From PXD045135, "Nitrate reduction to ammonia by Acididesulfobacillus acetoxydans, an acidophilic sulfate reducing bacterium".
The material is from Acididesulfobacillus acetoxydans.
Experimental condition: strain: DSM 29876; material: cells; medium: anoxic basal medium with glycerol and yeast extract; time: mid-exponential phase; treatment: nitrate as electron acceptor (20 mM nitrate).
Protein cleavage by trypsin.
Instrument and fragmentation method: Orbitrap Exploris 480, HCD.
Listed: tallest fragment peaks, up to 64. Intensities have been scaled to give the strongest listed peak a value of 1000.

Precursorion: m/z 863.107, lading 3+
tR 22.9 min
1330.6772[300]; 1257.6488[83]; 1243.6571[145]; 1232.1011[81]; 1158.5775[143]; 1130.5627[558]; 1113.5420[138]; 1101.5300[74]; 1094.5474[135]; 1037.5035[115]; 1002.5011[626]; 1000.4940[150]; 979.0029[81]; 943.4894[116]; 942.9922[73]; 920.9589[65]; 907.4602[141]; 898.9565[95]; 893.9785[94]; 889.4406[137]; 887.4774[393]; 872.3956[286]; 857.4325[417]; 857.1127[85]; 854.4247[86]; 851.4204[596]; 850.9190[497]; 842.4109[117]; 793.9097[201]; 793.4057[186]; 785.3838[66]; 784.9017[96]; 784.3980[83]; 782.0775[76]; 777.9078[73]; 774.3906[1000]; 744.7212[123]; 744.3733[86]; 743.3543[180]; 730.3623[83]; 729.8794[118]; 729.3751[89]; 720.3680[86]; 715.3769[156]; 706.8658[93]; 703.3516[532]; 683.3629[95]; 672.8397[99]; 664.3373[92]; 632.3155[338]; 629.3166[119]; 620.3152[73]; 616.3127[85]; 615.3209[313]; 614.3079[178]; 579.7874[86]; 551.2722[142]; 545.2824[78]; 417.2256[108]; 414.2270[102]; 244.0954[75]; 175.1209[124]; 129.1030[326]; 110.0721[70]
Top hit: AWRAEEEKTGVSLQDIAASQAGNR (99%)
Molecular formula: C108H175N35O39; Calculated monoisotopic mass: 2586.2786 Da; Matched intensity: 79%; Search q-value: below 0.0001; Protein: nitrate reductase (quinone) (DEACI_1355, A0A8S0WF62)
Ion assignments: 774.3906 = y8, 1002.5011 = y10, 851.4204 = b15^2+ 13C, 1130.5627 = y11, 703.3516 = y7, 850.9190 = b15^2+, 857.4325 = p-NH3^3+, 887.4774 = y9, 632.3155 = y6, 1330.6772 = y13, 872.3956 = b7, 793.9097 = b14^2+ 13C, 793.4057 = b14^2+, 743.3543 = b6, 614.3079 = b5, 715.3769 = y14^2+, 1000.4940 = b8, 1243.6571 = y12, 551.2722 = b9^2+, 907.4602 = b16^2+, 1113.5420 = y11-NH3, 175.1209 = y1, 629.3166 = b11^2+, 729.8794 = b13^2+ 13C, 842.4109 = b15-NH3^2+, 943.4894 = b17^2+ 13C, 417.2256 = y4, 414.2270 = b3, 672.8397 = b12^2+, 784.9017 = b14-NH3^2+, 898.9565 = b16-NH3^2+, 706.8658 = y14-NH3^2+, 729.3751 = b13^2+, 579.7874 = b10^2+, 720.3680 = b13-H2O^2+, 857.1127 = p-H2O^3+, 784.3980 = b14-H2O^2+, 979.0029 = y19-NH3^2+, 545.2824 = y5, 244.0954 = int QD, 1101.5300 = b9, 620.3152 = b11-H2O^2+, 942.9922 = b17^2+